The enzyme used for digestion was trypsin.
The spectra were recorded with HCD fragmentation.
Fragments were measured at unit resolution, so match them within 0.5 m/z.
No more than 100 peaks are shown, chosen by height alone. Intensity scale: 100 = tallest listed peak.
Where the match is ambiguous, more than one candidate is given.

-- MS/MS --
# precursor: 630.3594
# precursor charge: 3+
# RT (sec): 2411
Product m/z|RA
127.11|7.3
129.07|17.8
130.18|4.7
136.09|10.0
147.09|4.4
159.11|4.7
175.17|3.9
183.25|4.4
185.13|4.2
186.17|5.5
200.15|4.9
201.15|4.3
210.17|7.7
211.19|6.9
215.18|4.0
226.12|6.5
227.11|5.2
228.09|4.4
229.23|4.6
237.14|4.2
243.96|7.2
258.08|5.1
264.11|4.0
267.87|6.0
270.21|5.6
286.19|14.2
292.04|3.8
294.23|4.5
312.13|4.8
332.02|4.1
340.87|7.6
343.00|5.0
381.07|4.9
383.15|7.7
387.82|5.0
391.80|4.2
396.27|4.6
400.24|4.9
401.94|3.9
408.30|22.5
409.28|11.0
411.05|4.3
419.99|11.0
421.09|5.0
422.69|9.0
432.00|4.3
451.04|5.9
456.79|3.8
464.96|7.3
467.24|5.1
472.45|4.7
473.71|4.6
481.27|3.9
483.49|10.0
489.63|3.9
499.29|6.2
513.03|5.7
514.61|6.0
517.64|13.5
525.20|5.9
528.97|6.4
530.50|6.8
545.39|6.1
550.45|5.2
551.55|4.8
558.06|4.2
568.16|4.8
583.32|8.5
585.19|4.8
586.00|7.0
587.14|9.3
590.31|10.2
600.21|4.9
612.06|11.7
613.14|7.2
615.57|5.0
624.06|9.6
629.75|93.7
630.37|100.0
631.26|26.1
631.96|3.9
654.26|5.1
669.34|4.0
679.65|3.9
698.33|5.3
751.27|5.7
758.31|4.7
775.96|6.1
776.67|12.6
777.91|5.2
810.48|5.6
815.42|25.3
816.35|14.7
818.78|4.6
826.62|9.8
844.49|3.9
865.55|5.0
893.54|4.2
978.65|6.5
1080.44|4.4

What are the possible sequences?
1. EKKLTPITYPQGLAMAK 99%

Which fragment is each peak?
y1 at 147.09, y4 at 419.99, y6 at 590.31, y8 at 815.42, y8(2+) at 408.30, b2 at 258.08, b4 at 499.29, b5 at 600.21, b7 at 810.48, y1-H2O at 129.07, y2-H2O at 200.15, Y immonium at 136.09

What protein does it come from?
small monomeric GTPase (RAC1, A0A8D1KMF9), residues 150 to 166 (shared; other genes: 2).

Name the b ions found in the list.
b2, b4, b5 and b7.

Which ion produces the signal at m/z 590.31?
At m/z 590.31: y6, corresponding to the last 6 residues (GLAMAK), charge 1+.

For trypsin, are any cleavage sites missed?
2 in total, after K2 and K3.